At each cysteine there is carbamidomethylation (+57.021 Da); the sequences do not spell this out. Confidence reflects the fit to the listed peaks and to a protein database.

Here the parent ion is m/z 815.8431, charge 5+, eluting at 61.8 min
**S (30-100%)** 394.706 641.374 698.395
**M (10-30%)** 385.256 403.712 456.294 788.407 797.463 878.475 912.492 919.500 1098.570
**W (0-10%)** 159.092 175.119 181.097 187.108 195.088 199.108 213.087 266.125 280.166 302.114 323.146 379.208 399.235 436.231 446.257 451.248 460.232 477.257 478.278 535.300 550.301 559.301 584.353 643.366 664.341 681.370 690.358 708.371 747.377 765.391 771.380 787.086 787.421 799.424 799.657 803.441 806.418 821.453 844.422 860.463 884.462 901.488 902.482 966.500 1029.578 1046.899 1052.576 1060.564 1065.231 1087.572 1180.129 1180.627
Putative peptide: GHQLVETLPTVGFNVEPLK[Acetyl]APGHVSLTLWDVGGQAPLR
Assignment confidence: 99%
Formula: C186H292N50O53
Precursor error: +2.5 ppm
Bond coverage: 16 of 37
Protein match: ADP-ribosylation factor-like protein 11 (ARL11, Q969Q4)
Position in protein: 34-71
Order not shown by the fragments: G1-H2, P9-L28, P36-L37
Assigned peaks: 175.119 = y1; 385.256 = y3; 456.294 = y4; 584.353 = y5; 641.374 = y6; 698.395 = y7; 797.463 = y8; 399.235 = y8 2+; 912.492 = y9; 1098.570 = y10; 195.088 = b2; 323.146 = b3; 436.231 = b4; 535.300 = b5; 664.341 = b6; 765.391 = b7; 878.475 = b8; 681.370 = y7-NH3; 860.463 = b8-H2O; 788.407 = b15-NH3 2+; 181.097 = internal PT-H2O; 187.108 = internal VS; 199.108 = internal PT; 266.125 = internal HQ; 302.114 = internal WD; 379.208 = internal HQL; 478.278 = internal HQLV; 159.092 = Imm-W

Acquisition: Species of origin: Homo sapiens. Proteins were subjected to digestion with trypsin. How were the ions fragmented? By HCD.